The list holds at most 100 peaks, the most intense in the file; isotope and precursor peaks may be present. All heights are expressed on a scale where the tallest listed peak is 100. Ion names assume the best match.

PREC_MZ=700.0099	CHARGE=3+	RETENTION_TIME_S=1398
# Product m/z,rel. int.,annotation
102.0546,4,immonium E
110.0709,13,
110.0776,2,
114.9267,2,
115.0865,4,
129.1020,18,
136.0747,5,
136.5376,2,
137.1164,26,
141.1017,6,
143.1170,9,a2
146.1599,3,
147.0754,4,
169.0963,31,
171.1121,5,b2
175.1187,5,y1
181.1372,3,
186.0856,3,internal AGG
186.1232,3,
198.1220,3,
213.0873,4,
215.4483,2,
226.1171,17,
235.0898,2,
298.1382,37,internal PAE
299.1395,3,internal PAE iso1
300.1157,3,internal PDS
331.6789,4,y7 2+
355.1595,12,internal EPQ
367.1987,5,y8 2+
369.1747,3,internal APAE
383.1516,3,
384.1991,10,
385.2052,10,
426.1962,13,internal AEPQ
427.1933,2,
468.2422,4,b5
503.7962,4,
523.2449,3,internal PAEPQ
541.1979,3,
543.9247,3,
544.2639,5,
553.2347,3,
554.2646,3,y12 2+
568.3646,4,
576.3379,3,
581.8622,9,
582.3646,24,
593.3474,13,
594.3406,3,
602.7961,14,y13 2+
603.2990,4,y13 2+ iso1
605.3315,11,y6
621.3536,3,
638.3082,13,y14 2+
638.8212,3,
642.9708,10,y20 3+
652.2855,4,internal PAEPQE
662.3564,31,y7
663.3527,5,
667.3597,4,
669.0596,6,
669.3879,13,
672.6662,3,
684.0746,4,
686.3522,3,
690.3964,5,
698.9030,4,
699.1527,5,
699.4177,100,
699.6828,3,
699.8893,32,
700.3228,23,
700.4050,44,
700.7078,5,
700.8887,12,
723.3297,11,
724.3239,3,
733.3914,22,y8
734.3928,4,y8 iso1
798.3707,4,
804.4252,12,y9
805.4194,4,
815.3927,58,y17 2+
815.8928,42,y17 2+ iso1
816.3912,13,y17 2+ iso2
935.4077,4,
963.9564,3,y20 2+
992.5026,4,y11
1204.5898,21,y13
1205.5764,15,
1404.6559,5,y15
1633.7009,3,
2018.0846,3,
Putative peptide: VAPAEPQEAPDSTAAGGSASKR as its M+1 isotope (prob. 90%)
Mods: none
Intensity explained: 40%
Backbone bonds with an ion: 12 of 21
Protein match: Triokinase/FMN cyclase (TKFC, Q3LXA3)
Protein positions: 352-373
Observed mass: 2097.008 Da (M+1 peak)

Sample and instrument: The sample material stems from Homo sapiens. The sample: material: cell lysate; method: SILAC, Q Exactive; silac pair: MCF-10A vs MCF-7. For digestion, trypsin was used. Fragmentation: HCD.